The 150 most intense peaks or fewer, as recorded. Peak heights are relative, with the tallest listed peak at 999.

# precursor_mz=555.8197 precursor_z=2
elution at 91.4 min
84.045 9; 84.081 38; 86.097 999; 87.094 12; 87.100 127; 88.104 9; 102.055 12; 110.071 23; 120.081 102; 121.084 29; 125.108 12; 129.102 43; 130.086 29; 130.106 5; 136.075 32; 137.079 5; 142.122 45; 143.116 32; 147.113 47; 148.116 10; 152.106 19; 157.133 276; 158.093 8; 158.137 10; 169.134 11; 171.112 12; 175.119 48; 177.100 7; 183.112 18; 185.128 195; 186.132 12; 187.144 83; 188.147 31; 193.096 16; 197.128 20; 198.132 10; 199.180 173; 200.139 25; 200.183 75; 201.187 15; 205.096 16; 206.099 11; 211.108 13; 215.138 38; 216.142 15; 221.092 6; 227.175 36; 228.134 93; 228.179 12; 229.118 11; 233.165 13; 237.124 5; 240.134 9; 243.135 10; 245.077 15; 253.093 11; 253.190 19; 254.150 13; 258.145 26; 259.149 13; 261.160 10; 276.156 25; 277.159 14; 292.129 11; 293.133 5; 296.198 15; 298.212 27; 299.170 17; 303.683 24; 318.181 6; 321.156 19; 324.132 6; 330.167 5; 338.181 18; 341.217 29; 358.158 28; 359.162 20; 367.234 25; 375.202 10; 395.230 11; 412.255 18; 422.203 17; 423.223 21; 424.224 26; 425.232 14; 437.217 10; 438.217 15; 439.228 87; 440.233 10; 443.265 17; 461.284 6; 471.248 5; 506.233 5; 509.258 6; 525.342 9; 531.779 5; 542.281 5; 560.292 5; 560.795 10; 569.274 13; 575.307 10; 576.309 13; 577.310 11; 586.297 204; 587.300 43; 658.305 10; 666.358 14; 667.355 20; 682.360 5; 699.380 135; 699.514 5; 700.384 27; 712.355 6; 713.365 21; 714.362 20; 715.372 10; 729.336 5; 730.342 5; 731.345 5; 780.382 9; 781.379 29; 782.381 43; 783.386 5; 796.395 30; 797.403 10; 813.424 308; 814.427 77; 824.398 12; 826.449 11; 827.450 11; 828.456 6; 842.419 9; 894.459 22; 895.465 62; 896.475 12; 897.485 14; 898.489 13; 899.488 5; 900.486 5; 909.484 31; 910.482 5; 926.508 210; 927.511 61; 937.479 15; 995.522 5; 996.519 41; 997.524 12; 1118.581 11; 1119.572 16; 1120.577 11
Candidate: ALLNLFTYR
Estimated confidence: very strong
Error: +1.4 ppm
Share of listed intensity explained: 67%
Bonds covered: 7 of 8
Organism: Streptococcus mutans
Assignments: 86.097 immonium L/I, 87.100 immonium L/I+i, 88.104 immonium L/I+2i, 120.081 immonium F, 121.084 immonium F+i, 136.075 immonium Y, 137.079 immonium Y+i, 157.133 a2, 158.093 y1-NH3, 158.137 a2+i, 175.119 y1, 185.128 b2, 186.132 b2+i, 199.180 int LL-CO, 200.139 int LN-CO, 227.175 int LL, 228.134 int LN, 228.179 int LL+i, 233.165 int LF-CO, 261.160 int LF, 298.212 b3, 321.156 y2-NH3, 338.181 y2, 341.217 int LLN, 375.202 int NLF, 395.230 b4-NH3, 412.255 b4, 422.203 y3-NH3, 439.228 y3, 440.233 y3+i, 525.342 b5, 569.274 y4-NH3, 586.297 y4, 587.300 y4+i, 682.360 y5-NH3, 699.380 y5, 700.384 y5+i, 796.395 y6-NH3, 797.403 y6-NH3+i, 813.424 y6, 814.427 y6+i, 909.484 y7-NH3, 910.482 y7-NH3+i, 926.508 y7, 927.511 y7+i

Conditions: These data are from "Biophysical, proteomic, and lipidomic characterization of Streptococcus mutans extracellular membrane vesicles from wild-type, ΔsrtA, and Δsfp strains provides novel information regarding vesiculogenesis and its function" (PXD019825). Organism: Streptococcus mutans serotype C. Sample details: material: cytoplasmic membrane; medium: Terleckyj defined medium; genotype: wild type. Proteolytic enzyme: trypsin. Spectra were acquired on Q Exactive HF.